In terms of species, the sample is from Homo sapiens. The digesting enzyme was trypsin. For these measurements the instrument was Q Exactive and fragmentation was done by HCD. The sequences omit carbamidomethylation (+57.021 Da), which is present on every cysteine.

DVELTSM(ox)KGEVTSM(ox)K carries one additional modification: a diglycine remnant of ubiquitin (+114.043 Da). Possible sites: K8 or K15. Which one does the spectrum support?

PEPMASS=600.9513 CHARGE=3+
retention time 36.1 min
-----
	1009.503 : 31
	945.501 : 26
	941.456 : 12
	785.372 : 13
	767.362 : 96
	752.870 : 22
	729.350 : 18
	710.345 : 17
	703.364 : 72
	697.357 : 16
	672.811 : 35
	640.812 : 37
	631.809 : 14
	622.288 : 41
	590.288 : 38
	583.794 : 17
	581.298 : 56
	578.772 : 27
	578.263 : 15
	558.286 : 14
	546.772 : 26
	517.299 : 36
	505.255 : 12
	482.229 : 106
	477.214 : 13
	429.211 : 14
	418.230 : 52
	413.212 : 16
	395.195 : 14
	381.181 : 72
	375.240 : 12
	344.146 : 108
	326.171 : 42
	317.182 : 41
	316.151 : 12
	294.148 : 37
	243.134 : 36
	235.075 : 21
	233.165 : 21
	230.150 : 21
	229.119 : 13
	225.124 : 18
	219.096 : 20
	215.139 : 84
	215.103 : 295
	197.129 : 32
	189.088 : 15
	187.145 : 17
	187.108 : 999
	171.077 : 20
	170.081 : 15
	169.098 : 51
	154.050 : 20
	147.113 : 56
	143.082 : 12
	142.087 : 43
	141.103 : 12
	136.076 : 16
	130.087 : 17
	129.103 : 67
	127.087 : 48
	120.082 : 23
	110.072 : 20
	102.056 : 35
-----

The site that agrees with y3 at 381.181, y4 at 482.229 and y7 at 767.362 is K8 and not K15. Modified at K8: DVELTSM(ox)K(gg)GEVTSM(ox)K.

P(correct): 0.99
Annotated peaks: 102.056 imm(E); 129.103 y1-H2O; 130.087 y1-NH3; 147.113 y1; 171.077 int(TS-H2O); 187.108 a2; 187.145 int(LT-CO); 189.088 int(TS); 197.129 int(LT-H2O); 215.103 b2; 215.139 int(LT); 225.124 int(EL-H2O); 229.119 int(VE); 230.150 y2-CH4SO; 235.075 int(SM(ox)); 243.134 int(EL); 294.148 y2; 316.151 a3; 317.182 y3-CH4SO; 344.146 b3; 381.181 y3; 418.230 y4-CH4SO; 429.211 int(K(gg)GE); 477.214 int(SM(ox)K(gg)); 482.229 y4; 505.255 y8^2+; 517.299 y5-CH4SO; 546.772 y9-CH4SO^2+; 578.263 int(TSM(ox)K(gg)); 578.772 y9^2+; 581.298 y5; 590.288 y10-CH4SO^2+; 622.288 y10^2+; 640.812 y11-CH4SO^2+; 672.811 y11^2+; 697.357 y12-CH4SO^2+; 703.364 y7-CH4SO; 710.345 y6; 729.350 y12^2+; 767.362 y7; 945.501 y8-CH4SO; 1009.503 y8